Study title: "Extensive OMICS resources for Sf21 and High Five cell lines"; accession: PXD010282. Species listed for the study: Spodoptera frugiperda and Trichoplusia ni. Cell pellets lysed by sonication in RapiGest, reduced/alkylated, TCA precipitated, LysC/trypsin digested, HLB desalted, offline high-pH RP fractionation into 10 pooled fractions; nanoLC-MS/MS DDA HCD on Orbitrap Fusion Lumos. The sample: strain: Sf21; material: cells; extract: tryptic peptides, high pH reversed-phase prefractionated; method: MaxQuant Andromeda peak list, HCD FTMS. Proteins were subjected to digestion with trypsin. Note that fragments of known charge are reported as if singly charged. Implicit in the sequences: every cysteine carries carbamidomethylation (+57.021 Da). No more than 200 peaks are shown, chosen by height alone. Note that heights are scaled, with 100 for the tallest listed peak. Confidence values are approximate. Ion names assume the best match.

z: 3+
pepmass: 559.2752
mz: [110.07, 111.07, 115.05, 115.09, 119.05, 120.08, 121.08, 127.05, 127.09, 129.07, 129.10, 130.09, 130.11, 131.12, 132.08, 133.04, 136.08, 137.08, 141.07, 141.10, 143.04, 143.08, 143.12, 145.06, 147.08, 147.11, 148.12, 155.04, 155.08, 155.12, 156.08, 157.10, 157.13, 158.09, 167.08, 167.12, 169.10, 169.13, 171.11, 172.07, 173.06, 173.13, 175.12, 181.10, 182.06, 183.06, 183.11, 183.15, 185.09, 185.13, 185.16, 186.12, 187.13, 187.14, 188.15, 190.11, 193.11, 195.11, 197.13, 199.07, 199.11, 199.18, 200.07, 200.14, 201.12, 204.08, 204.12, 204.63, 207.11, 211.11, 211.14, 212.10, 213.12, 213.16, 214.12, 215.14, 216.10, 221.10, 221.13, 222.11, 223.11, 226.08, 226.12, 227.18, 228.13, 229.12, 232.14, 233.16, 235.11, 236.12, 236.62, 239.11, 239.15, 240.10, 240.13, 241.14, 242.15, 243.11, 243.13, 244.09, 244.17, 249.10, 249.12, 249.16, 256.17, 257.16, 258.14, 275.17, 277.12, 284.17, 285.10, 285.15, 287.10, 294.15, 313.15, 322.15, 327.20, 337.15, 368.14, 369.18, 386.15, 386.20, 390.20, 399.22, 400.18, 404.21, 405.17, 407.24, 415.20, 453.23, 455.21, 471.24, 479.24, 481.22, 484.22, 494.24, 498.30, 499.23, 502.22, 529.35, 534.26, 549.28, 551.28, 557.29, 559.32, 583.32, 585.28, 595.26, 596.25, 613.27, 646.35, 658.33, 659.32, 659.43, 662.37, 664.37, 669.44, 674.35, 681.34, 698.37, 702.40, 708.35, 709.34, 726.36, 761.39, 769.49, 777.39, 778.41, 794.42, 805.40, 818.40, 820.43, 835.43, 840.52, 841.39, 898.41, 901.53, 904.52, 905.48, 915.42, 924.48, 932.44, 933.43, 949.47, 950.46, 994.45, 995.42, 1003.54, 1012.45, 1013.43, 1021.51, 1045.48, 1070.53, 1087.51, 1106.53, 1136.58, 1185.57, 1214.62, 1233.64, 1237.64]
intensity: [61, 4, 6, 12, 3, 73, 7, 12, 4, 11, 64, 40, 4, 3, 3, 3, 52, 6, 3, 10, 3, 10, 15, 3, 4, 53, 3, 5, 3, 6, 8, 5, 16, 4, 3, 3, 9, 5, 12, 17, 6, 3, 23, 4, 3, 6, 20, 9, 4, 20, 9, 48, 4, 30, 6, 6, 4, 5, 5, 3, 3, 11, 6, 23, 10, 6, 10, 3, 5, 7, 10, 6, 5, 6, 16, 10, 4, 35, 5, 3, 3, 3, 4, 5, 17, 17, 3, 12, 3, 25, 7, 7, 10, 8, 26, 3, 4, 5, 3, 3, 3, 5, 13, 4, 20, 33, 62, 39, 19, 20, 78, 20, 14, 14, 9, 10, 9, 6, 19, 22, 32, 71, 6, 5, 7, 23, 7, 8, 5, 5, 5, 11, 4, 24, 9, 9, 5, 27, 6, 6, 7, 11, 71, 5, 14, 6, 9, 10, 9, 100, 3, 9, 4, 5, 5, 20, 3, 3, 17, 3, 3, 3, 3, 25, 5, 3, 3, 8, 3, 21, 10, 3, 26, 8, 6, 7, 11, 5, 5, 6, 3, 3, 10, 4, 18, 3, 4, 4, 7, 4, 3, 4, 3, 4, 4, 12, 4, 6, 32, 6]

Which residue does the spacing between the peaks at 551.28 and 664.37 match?
Taking the difference yields 113.09, in agreement with leucine or isoleucine (L/I), residue mass 113.08.

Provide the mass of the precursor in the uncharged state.
1674.804 Da, i.e. (m/z − 1.00728) × 3.

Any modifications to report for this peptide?
Yes, specifically oxidation on M1.

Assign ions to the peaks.
147.11 y1 +K, 275.17 y2 +Q, 404.21 y3 +E, 551.28 y4 +F, 664.37 y5 +L, 778.41 y6 +N, 835.43 y7 +G, 950.46 y8 +D, 285.10 b2 +M[+15.9949]H, 386.15 b3 +T, 499.23 b4 +I, 613.27 b5 +N, 726.36 b6 +L, 841.39 b7 +D, 898.41 b8 +G, 1012.45 b9 +N, 129.10 y1-H2O, 130.09 y1-NH3, 257.16 y2-H2O, 258.14 y2-NH3, 386.20 y3-H2O, 534.26 y4-NH3, 646.35 y5-H2O, 761.39 y6-NH3, 818.40 y7-NH3, 932.44 y8-H2O, 933.43 y8-NH3, 221.10 b2-CH4SO, 322.15 b3-CH4SO, 368.14 b3-H2O, 481.22 b4-H2O, 549.28 b5-CH4SO, 595.26 b5-H2O, 596.25 b5-NH3, 662.37 b6-CH4SO, 708.35 b6-H2O, 709.34 b6-NH3, 777.39 b7-CH4SO, 994.45 b9-H2O, 995.42 b9-NH3, 471.24 a4, 585.28 a5, 698.37 a6, 145.06 int(DG-CO), 172.07 int(GN), 173.06 int(DG), 187.14 int(TI-CO), 197.13 int(TI-H2O), 200.14 int(IN-CO), 201.12 int(LD-CO), 215.14 int(TI), 228.13 int(IN), 229.12 int(LD), 239.11 int(HT), 249.12 int(FE-CO), 277.12 int(FE), 285.15 int(GNL), 287.10 int(DGN), 390.20 int(LFE), 400.18 int(NLDG), 110.07 Imm-H, 120.08 Imm-F, 111.07 Imm-H M+1, 121.08 Imm-F M+1, 130.11 y1-H2O M+1, 148.12 y1 M+1, 188.15 int(TI-CO) M+1, 222.11 b2-CH4SO M+1

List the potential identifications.
M[+15.9949]HTINLDGNLFEQK
Chance of being right: 0.99

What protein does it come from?
Leucine-rich repeat-containing protein 57 (LOC118262458, A0A2H1WH15, Spodoptera frugiperda), residues 202 to 215.

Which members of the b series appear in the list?
b2, b3, b4, b5, b6, b7, b8 and b9.

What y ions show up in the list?
y1, y2, y3, y4, y5, y6, y7 and y8.